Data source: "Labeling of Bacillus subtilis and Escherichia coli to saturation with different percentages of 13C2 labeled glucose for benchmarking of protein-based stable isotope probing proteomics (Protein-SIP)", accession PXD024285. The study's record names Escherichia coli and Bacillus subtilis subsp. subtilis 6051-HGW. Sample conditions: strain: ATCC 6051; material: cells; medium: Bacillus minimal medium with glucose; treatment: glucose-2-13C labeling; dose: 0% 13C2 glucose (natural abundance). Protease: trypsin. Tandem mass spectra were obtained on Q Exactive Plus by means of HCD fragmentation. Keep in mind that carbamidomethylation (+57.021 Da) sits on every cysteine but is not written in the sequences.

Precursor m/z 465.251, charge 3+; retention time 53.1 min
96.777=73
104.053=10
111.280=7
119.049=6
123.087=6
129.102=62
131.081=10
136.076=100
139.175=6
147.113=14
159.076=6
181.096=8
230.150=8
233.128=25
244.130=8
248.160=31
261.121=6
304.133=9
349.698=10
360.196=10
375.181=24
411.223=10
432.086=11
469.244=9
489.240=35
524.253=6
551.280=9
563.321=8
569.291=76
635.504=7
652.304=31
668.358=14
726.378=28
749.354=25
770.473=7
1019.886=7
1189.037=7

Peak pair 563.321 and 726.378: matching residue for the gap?
Delta = 163.057; match: tyrosine (Y) (residue mass 163.063).

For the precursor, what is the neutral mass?
With 1.00728 as the proton mass, (m/z − 1.00728) × 3 = 1392.731 Da.

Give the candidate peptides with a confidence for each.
{"TKYIGYVGTYTK": 0.99}

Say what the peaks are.
147.113  y(1)
248.160  y(2)
411.223  y(3)
569.291  y(5)
668.358  y(6)
230.150  b(2)
563.321  b(5)
726.378  b(6)
129.102  y(1)-18
551.280  y(5)-18
131.081  int. GT-28
159.076  int. GT
136.076  Imm-Y

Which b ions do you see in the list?
b2, b5 and b6.